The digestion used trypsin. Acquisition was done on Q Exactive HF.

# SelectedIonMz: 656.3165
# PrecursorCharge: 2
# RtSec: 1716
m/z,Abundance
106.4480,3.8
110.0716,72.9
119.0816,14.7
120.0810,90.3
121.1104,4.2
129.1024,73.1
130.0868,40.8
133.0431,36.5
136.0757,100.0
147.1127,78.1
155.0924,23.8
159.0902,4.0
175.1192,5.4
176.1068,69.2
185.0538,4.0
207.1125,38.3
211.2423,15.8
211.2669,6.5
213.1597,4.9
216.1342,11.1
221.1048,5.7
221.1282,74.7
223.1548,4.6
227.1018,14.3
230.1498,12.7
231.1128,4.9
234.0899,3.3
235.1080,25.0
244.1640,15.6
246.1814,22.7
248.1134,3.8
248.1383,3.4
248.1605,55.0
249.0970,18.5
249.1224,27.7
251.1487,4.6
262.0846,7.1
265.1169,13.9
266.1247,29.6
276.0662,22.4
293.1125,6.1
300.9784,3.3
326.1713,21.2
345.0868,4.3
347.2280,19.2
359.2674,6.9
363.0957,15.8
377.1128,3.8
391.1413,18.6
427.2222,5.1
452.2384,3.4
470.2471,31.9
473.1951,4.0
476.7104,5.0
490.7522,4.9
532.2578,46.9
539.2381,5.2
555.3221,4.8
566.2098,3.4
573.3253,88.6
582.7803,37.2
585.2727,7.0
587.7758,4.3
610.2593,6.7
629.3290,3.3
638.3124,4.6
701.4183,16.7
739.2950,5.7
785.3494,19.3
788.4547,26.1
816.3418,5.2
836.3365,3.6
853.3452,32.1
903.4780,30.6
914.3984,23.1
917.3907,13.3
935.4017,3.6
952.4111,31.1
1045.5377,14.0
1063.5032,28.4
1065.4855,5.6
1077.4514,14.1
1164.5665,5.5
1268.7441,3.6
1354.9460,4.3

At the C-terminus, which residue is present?
Lysine, K.

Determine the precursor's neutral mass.
The value is 1310.618 Da, the product of (m/z − 1.00728) and 2.

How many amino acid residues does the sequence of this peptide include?
Its length is 11 residues.

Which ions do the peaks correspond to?
120.0810 immonium F, 129.1024 y1-H2O, 130.0868 y1-NH3, 133.0431 immonium C(cam), 147.1127 y1, 216.1342 internal SK, 221.1282 a2, 227.1018 internal PE, 230.1498 y2-H2O, 231.1128 b2-H2O, 234.0899 internal TC[Carbamidomethyl]-CO, 248.1605 y2, 249.1224 b2, 262.0846 internal TC[Carbamidomethyl], 276.0662 internal C[Carbamidomethyl]D, 326.1713 internal PEV, 345.0868 internal C[Carbamidomethyl]DS-H2O, 347.2280 y3, 363.0957 internal C[Carbamidomethyl]DS, 377.1128 internal TC[Carbamidomethyl]D, 391.1413 b3-H2O, 452.2384 y8^2, 532.2578 y9^2, 573.3253 y5, 582.7803 y10^2, 701.4183 y6, 788.4547 y7, 903.4780 y8, 1063.5032 y9, 1164.5665 y10

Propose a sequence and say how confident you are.
1) FTC[Carbamidomethyl]DSKPEVTK, near certain
Another precursor seems to contribute: YAYEEADHASR, charge 2, m/z 656.28; its peaks: 175.1192 y1, 235.1080 b2, 470.2471 y4, 585.2727 y5, 785.3494 y7, 914.3984 y8, 1077.4514 y9